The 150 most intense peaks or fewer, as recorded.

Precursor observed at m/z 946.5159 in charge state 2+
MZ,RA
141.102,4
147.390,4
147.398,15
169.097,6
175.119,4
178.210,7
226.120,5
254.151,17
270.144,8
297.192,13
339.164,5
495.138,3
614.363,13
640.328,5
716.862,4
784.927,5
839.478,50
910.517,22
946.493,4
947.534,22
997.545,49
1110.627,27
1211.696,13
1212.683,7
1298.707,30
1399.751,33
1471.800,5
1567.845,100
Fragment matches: 141.102 = int. PA-28, 169.097 = int. PA, 175.119 = y1, 226.120 = int. PQ, 254.151 = b3, 270.144 = int. PAT, 614.363 = y5, 839.478 = y7, 910.517 = y8, 997.545 = y9, 1110.627 = y10, 1298.707 = y12, 1399.751 = y13, 1567.845 = y15
Top candidate: VGPAPATSTLSAPQPQTIR
Certainty: very strong
Precursor error: +0.5 ppm | Matched intensity: 77% | Source protein: Transcription initiation factor TFIID subunit 4 isoform X1 (LOC113504292, A0A7E5WNR5) | Taxon: Trichoplusia ni | Precursor neutral mass: 1891.017 Da

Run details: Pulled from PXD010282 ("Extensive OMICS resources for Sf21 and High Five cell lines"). Species listed for the study: Spodoptera frugiperda and Trichoplusia ni. Recorded for this sample: strain: High Five; material: cells; extract: tryptic peptides, high pH reversed-phase prefractionated; method: MaxQuant Andromeda peak list, HCD FTMS. Peptides were produced with trypsin as the protease. Charge deconvolution was applied to those fragments whose charge was readable.